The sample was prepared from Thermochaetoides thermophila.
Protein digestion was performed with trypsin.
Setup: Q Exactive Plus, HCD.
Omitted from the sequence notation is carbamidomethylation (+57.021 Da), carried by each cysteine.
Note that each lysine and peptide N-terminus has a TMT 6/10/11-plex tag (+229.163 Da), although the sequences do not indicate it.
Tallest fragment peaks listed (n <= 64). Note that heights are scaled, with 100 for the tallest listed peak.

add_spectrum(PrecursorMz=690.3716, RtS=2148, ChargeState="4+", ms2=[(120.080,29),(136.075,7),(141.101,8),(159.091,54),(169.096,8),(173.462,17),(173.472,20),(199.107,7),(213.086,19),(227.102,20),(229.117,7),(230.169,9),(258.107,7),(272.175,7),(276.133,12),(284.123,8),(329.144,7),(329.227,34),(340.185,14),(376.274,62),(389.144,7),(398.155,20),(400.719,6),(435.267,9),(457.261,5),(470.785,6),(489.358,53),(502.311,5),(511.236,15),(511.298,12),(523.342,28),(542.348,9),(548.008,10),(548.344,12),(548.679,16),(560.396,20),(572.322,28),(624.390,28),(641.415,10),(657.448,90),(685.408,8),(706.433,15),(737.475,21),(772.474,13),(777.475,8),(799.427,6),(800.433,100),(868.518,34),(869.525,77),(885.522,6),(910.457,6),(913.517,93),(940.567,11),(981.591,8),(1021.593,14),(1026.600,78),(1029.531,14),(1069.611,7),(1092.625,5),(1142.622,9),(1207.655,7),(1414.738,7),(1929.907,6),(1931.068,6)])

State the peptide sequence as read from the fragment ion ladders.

Neutral precursor mass: 2757.457 Da, from m/z 690.3716 at charge 4+.

The y series goes from the C-terminus, and its starting value is water plus a proton (19.018):
y1 376.274: +357.256 = K(+229.16)
y2 489.358: +113.084 = L/I
y3 560.396: +71.038 = A
y4 657.448: +97.052 = P
y5 772.474: +115.026 = D
y6 869.525: +97.051 = P
y7 940.567: +71.042 = A
y8 1069.611: +129.044 = E
Delta (MH+ - last y): 1688.85 = an open gap

Reading the b ions from the N-terminus, with a proton (1.007) as the start:
b ion 572.322: +571.315 = an open gap
b ion 685.408: +113.086 = L/I
b ion 800.433: +115.025 = D
b ion 913.517: +113.084 = L/I
b ion 1026.600: +113.083 = L/I
b ion 1414.738: +388.138 = an open gap

From b 1414.738, y 1069.611 and the neutral mass: 275.12 = possibly F + Q (order not shown)

Reading, N- to C-terminus: [571.315 Da]LDLL[388.138 Da][275.12 Da]EAPDPALK (unresolved stretches are given as masses). Each L may be isoleucine.

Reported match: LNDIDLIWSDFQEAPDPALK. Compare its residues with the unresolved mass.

571.315 = [+229.1629]-LND (calculated 571.317)
388.138 = WSD (calculated 388.138)
275.12 = FQ (calculated 275.127)
The whole peptide comes to 2757.463 Da, against 2757.457 measured.

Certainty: 99%
Assignments:
m/z 800.433: b5
m/z 913.517: b6
m/z 657.448: y4
m/z 1026.600: b7
m/z 869.525: y6
m/z 376.274: y1
m/z 159.091: imm. W
m/z 489.358: y2
m/z 329.227: y4^2+
m/z 120.080: imm. F
m/z 572.322: b3
m/z 560.396: y3
m/z 213.086: int PD
m/z 772.474: y5
m/z 276.133: int FQ
m/z 940.567: y7
m/z 435.267: y6^2+
m/z 230.169: intact tag
m/z 284.123: int APD
m/z 141.101: int AP-CO
m/z 685.408: b4
m/z 169.096: int AP
m/z 329.144: int QEA
m/z 1069.611: y8
m/z 258.107: int QE
m/z 229.117: int DI
m/z 389.144: int WSD
m/z 1414.738: b10
m/z 885.522: a6
m/z 470.785: y7^2+